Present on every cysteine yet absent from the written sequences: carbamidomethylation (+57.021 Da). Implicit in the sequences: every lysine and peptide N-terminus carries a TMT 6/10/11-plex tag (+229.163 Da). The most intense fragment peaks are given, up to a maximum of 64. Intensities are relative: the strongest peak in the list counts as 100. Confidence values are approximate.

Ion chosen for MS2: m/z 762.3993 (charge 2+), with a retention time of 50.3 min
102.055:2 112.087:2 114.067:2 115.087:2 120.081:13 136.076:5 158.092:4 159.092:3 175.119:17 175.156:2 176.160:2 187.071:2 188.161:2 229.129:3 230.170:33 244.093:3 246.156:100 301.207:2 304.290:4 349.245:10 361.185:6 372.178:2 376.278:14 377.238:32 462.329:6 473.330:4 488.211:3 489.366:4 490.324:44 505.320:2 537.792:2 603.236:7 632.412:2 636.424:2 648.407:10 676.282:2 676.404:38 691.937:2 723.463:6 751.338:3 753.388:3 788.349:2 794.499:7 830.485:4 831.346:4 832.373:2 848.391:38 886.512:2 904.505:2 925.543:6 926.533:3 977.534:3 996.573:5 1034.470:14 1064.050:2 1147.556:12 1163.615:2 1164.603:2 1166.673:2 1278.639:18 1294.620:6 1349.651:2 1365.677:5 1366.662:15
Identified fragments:
mz,ion
102.06,imm(E)
112.09,imm(R-NH3)
120.08,imm(F)
158.09,y1-NH3
159.09,imm(W)
175.12,y1
187.07,internal-GE
229.13,y2-NH3
230.17,intact tag
246.16,y2
349.25,a1
361.19,y3
377.24,b1
462.33,a2
490.32,b2
648.41,a3
676.40,b3
751.34,y7
753.39,precursor-H2O 2+
830.49,b5
848.39,y8
1034.47,y9
1147.56,y10
1163.62,b8
1278.64,b9
Hits: {"FLWPGFGEN[Deamidated]AR": 0.99}
PTMs: deamidation on N9 | Chemical formula: C70[13C]4H103N16[15N]O18 | Explained intensity: 74% | Backbone bonds with an ion: 8 of 10 | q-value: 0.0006 | Stretches of unproven order: F6-E8

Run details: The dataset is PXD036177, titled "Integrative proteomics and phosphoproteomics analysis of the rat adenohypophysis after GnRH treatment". The sample analysed here came from Rattus norvegicus. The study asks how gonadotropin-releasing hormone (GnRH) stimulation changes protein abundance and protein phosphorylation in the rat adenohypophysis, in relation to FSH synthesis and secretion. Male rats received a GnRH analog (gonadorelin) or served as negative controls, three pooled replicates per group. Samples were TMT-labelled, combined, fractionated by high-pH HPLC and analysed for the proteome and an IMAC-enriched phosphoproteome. Experimental condition: material: adenohypophysis; multiplexed conditions: negative control and GnRH (gonadorelin) treated. Protease used: trypsin. Instrument = Q Exactive HF; fragmentation = HCD.